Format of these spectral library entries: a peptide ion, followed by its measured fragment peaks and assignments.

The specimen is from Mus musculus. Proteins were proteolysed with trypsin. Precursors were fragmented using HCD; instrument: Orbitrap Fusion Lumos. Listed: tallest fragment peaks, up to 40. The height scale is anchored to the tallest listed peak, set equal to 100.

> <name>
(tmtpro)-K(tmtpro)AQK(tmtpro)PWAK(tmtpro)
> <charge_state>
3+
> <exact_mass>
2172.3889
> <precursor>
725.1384
m/z 相対強度 帰属
110.071 18
175.119 24
178.257 27
178.267 10
210.025 7
230.170 57
232.177 9
299.062 6
305.214 27 tag ion
323.225 100
334.724 11
388.288 13
399.247 15
418.300 11
451.321 29 y1
463.275 21
522.357 16 y2
531.384 20
547.214 25
661.350 10
670.965 9
684.960 18 b4^2
693.393 7
708.439 6 y3
735.383 40
737.515 15 b1
738.394 6
805.490 53 y4
826.529 6 b6^2
936.613 12 b3
953.639 9
972.620 10
1007.138 17
1008.641 44
1211.790 9
1212.803 11
1853.120 9
1859.148 16
1861.155 19
1865.154 8
$$$$
Probability correct: 0.99

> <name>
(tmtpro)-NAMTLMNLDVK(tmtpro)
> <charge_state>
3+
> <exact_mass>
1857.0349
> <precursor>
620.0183
m/z 相対強度 帰属
104.053 18 imm M
110.071 59
149.145 13
149.156 10
175.119 7
178.265 8
221.103 20
228.135 8 int. NL
230.170 14
246.090 12 int. MN
305.215 9 tag ion
323.225 21
352.690 22
361.695 12
409.231 14
419.256 11 b1
451.320 100 y1
490.295 31 b2
507.272 12
550.389 47 y2
592.363 9
604.326 7
651.436 8
665.416 42 y3
704.373 47 b4-H2O
717.409 18
722.384 56 b4
778.498 9 y4
789.491 9
797.362 7
816.480 21
817.482 40
835.468 39 b5
892.541 10 y5
896.430 7
929.564 7
930.567 19
966.503 8 b6
1001.602 16
1130.646 10
$$$$
Probability correct: 0.99